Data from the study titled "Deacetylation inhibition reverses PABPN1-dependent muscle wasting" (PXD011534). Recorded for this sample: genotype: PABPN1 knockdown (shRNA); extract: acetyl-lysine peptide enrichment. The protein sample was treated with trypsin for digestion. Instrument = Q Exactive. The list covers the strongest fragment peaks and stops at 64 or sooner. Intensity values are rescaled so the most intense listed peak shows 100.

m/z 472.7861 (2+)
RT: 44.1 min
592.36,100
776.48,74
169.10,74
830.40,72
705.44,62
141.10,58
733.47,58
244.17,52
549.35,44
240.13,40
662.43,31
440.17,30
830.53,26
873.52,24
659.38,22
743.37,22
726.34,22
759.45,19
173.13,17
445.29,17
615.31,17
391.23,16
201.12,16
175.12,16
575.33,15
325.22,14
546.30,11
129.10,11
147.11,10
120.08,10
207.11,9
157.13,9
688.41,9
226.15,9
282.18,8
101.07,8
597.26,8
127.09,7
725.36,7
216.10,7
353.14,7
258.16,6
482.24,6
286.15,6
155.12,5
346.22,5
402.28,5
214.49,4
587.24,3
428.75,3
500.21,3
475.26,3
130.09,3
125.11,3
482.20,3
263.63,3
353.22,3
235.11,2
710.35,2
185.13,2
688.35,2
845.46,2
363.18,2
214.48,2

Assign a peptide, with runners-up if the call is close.
APAIFVK(+43.01)R
Chance of being right: 90%

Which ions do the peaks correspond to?
y4 = 592.36, y6 = 776.48, b2 = 169.10, y5 = 705.44, a2 = 141.10, b3 = 240.13, y7 = 873.52, y6-NH3 = 759.45, y3 = 445.29, y1 = 175.12, y4-NH3 = 575.33, a4 = 325.22, F immonium = 120.08, int. AI-CO = 157.13, y5-NH3 = 688.41, int. PAI = 282.18, y2 = 346.22, y7-NH3++ = 428.75, b4 = 353.22, int. AI = 185.13